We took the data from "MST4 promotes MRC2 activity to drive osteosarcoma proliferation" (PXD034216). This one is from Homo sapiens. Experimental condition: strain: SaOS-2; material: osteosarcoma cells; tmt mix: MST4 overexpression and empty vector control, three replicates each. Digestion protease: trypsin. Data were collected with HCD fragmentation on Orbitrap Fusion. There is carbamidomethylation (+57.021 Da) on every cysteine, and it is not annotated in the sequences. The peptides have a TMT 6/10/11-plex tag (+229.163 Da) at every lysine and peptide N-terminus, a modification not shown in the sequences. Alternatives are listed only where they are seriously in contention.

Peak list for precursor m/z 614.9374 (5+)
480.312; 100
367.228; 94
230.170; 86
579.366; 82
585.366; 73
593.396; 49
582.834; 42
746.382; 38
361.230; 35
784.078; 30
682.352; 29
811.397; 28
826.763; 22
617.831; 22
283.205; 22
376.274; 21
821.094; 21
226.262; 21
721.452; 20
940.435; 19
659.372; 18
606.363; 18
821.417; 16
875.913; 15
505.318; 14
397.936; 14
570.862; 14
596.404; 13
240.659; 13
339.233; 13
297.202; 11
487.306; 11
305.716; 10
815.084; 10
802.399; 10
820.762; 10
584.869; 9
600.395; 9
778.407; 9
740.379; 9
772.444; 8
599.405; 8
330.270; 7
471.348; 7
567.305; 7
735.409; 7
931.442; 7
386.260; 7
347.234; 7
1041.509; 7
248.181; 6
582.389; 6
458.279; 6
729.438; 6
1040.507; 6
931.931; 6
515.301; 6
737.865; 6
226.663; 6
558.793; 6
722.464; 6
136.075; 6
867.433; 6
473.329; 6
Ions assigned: tag ion = 230.170, b2++ = 240.659, b3++ = 297.202, a1+ = 339.233, b4++ = 361.230, b1+ = 367.228, y1+ = 376.274, b6+++ = 397.936, LK internal = 471.348, b2+ = 480.312, y2-H2O+ = 487.306, y2+ = 505.318, y7-NH3++ = 558.793, y7++ = 567.305, b3+ = 593.396, b6++ = 596.404, QLK internal = 599.405, y3+ = 606.363, y8++ = 617.831, y9++ = 682.352, b4+ = 721.452, y4+ = 735.409, y10-H2O++ = 737.865, y14+++ = 746.382, y15+++ = 784.078, y11-H2O++ = 802.399, y11++ = 811.397, y16+++ = 826.763, y12++ = 875.913, y13-H2O++ = 931.442, y13-NH3++ = 931.931, y13++ = 940.435
Ranking:
1) HLLQLKEEEEETNRQETEK 0.99
Molecular formula: C123[13C]12H223N32[15N]3O45; Theoretical neutral mass: 3069.6551 Da; Precursor mass error: -1.5 ppm; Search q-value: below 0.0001; Protein: Kinesin-like protein KIF20B (KIF20B, Q96Q89); Organism: Homo sapiens; Observed mass: 3069.651 Da; Residues the ladder does not order: N13-Q15